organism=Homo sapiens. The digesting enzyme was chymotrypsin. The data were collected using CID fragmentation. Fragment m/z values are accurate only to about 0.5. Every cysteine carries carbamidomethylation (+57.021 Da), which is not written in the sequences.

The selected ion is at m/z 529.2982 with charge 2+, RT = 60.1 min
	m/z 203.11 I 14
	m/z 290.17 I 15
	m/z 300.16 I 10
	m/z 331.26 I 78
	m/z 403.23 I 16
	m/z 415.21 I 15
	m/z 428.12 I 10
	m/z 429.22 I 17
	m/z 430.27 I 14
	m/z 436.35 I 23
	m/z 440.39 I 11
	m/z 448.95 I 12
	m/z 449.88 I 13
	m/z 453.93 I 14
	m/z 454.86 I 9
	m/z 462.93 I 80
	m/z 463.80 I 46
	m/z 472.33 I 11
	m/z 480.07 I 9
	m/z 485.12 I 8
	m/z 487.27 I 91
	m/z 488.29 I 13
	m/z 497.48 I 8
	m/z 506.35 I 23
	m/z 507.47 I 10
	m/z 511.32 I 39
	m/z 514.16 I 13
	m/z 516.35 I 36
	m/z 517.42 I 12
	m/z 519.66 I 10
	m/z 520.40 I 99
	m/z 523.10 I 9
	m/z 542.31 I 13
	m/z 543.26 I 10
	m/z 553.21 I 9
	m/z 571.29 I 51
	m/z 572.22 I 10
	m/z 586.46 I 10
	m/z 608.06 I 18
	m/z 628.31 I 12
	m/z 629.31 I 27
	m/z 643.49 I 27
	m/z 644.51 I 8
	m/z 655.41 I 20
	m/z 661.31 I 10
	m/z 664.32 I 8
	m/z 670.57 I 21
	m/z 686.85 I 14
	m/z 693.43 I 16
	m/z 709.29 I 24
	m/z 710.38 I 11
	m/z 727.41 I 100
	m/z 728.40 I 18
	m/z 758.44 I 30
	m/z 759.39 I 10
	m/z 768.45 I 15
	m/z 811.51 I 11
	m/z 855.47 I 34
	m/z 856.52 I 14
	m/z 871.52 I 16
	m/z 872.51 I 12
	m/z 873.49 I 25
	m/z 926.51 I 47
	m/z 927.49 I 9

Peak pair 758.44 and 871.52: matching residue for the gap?
Gap: 113.08 | Match: leucine or isoleucine (L/I) | Residue mass: 113.08

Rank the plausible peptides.
ADLDGVGVKAL, firm, 99%

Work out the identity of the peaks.
mz,ion
203.11,y2
300.16,b3
331.26,y3
415.21,b4
430.27,y4
436.35,y9²⁺
472.33,b5
487.27,y5
488.29,y5 M+1
520.40,p-H2O²⁺
553.21,b6-H2O
571.29,b6
572.22,b6 M+1
586.46,y6
628.31,b7
643.49,y7
644.51,y7 M+1
709.29,b8-H2O
710.38,b8-H2O M+1
727.41,b8
728.40,b8 M+1
758.44,y8
759.39,y8 M+1
855.47,b9
856.52,b9 M+1
871.52,y9
926.51,b10
927.49,b10 M+1

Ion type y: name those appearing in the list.
y2, y3, y4, y5, y6, y7, y8 and y9.

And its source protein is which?
Pro-epidermal growth factor (EGF, P01133), residues 185 to 195.

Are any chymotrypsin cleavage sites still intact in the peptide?
Missed sites: 1, after L3.

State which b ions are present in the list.
b3, b4, b5, b6, b7, b8, b9 and b10.